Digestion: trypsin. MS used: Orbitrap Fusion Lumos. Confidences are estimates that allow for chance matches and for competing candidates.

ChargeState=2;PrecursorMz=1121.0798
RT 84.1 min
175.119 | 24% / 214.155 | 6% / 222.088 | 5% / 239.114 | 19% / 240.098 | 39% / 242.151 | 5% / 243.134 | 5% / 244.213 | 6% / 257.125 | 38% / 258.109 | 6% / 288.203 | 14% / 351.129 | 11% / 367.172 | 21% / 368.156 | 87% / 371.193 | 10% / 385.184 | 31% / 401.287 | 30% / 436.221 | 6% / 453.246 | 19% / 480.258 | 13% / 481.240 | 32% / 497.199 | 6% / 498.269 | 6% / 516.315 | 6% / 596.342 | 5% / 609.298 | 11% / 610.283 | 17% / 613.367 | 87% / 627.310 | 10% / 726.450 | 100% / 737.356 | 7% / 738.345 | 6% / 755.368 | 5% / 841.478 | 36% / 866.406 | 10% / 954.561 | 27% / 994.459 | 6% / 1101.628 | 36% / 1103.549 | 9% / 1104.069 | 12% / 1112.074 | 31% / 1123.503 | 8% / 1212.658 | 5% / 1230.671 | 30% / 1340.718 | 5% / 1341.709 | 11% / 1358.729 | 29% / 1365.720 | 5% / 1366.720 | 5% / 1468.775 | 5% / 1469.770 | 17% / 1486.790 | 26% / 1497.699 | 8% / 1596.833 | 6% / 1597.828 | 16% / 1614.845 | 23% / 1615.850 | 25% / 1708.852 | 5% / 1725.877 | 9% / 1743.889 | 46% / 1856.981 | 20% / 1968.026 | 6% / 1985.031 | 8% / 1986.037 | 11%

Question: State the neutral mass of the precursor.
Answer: 2240.145 Da; that is (m/z − 1.00728) times 2.

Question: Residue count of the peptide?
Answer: The peptide is 18 residues long.

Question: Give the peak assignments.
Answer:
y1 +R: 175.119
y2 +L: 288.203
y3 +I: 401.287
y4 +D: 516.315
y5 +P: 613.367
y6 +L: 726.450
y7 +D: 841.478
y8 +L: 954.561
y9 +F: 1101.628
y10 +E: 1230.671
y11 +Q: 1358.729
y12 +Q: 1486.790
y13 +Q: 1614.845
y14 +E: 1743.889
y15 +I: 1856.981
y16 +Q: 1985.031
b2 +QQ: 257.125
b3 +Q: 385.184
b4 +I: 498.269
b5 +E: 627.310
b6 +Q: 755.368
y5-NH3: 596.342
y10-H2O: 1212.658
y11-H2O: 1340.718
y11-NH3: 1341.709
y12-H2O: 1468.775
y12-NH3: 1469.770
y13-H2O: 1596.833
y13-NH3: 1597.828
b2-H2O: 239.114
b2-NH3: 240.098
b3-H2O: 367.172
b3-NH3: 368.156
b4-H2O: 480.258
b4-NH3: 481.240
b5-H2O: 609.298
b5-NH3: 610.283
b6-H2O: 737.356
b6-NH3: 738.345
b7-NH3: 866.406
b8-NH3: 994.459
b9-NH3: 1123.503
b12-H2O: 1497.699
precursor-H2O^2: 1112.074
QI-CO internal: 214.155
QI internal: 242.151
IE internal: 243.134
EQ internal: 258.109
QIE internal: 371.193
y13 iso1: 1615.850
y16 iso1: 1986.037

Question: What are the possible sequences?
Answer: {"QQQIEQQQEFLDLPDILR": "99%"}

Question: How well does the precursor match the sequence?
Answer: The error is +0.6 ppm, given a calculated m/z of 1121.0791.

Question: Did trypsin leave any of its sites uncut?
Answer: Missed sites: 0.